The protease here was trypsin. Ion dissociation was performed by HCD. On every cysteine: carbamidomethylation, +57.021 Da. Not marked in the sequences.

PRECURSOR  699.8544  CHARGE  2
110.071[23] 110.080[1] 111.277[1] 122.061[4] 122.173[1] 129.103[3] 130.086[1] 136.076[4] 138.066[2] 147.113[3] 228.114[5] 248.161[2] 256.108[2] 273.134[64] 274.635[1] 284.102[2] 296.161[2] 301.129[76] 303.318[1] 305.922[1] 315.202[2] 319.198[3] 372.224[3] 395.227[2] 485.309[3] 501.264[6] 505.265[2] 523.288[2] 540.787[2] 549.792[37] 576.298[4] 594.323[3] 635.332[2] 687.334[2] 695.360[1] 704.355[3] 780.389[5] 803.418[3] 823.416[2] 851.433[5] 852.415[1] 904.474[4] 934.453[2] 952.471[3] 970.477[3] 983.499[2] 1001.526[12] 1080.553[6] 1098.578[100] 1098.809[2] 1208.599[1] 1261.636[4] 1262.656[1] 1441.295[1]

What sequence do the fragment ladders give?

With m/z 699.8544 and charge 2+, the precursor has a neutral mass of 1397.694 Da.

For the y series, read from the C-terminus and start from water plus a proton (19.018):
y1 147.113: +128.095 = K
y2 248.161: +101.048 = T
y3 319.198: +71.037 = A
y(n) 505.265: +186.067 = a gap consistent with W, or A + D, or E + G
y(n) 576.298: +71.033 = A
y(n) 704.355: +128.057 = Q
y(n) 803.418: +99.063 = V
y(n) 904.474: +101.056 = T
y(n) 1001.526: +97.052 = P
y(n) 1098.578: +97.052 = P
y(n) 1261.636: +163.058 = Y
The whole peptide (MH+) lies 137.07 above the last y ion, matching H

With a proton (1.007) as the starting point, the b ladder from the N-terminus reads:
b2 301.129: +300.122 = a gap consistent with H + Y, or N + W
b(n) 695.360: +394.231 = a gap that this step does not resolve
b(n) 823.416: +128.056 = Q

So far the sequence reads HYPPTVQA<gap 186.067>ATK, with masses in place of the unread parts.

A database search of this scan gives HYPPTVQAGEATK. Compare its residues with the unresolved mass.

186.067 = GE (calculated 186.064)
Its calculated mass is 1397.694 Da, and the precursor gives 1397.694.

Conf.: 99%
Peak identities: 110.071 [imm H]; 129.103 [y1-H2O+]; 130.086 [y1-NH3+]; 136.076 [imm Y]; 147.113 [y1+]; 248.161 [y2+]; 273.134 [a2+]; 296.161 [internal-PPT]; 301.129 [b2+]; 319.198 [y3+]; 395.227 [internal-PPTV]; 501.264 [y10++]; 505.265 [y5+]; 523.288 [internal-PPTVQ]; 540.787 [y11-H2O++]; 549.792 [y11++]; 576.298 [y6+]; 594.323 [internal-PPTVQA]; 687.334 [y7-NH3+]; 695.360 [b6+]; 704.355 [y7+]; 803.418 [y8+]; 823.416 [b7+]; 904.474 [y9+]; 934.453 [b9-NH3+]; 1001.526 [y10+]; 1080.553 [y11-H2O+]; 1098.578 [y11+]; 1261.636 [y12+]